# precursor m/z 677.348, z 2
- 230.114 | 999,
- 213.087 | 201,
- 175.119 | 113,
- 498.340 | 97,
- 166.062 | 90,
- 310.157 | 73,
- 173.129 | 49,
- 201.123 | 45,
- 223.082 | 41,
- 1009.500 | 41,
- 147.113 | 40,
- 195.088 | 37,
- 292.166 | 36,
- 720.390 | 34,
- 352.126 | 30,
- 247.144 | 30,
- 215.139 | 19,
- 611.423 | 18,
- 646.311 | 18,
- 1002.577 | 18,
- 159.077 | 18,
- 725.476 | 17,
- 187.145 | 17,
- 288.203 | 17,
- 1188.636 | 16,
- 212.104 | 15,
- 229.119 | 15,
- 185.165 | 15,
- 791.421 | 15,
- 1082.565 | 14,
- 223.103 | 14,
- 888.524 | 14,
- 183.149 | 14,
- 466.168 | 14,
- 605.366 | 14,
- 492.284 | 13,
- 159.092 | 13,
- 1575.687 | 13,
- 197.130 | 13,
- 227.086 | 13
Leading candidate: [Formyl]-HGENYNIPLLR (prob. 0.90)
Mods: formylation on the N-terminus
Chemical formula: C60H92N18O18
Monoisotopic mass: 1352.6837 Da
Bonds covered: 9 of 10
From protein: Leukotriene A-4 hydrolase homolog (SMACR_09169, A0A8S9A0X3)
Precursor neutral mass: 1352.681 Da
Stretches of unproven order: P8-L9
Fragment annotation:
ion	m/z
y1	175.12
y4	498.34
b1	166.06
b2	223.08
a2	195.09
b3	352.13
y5	611.42
y8	1002.58
y6	725.48
y2	288.20
y10	1188.64
y7	888.52
b4	466.17

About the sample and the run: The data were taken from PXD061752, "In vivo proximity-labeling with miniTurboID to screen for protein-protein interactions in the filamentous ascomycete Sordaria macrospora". The sample was sourced from Sordaria macrospora. The digestion used trypsin. MS used: Q Exactive HF. These are deconvoluted peaks, so an ion of higher charge, the precursor included, can appear at its 1+ m/z.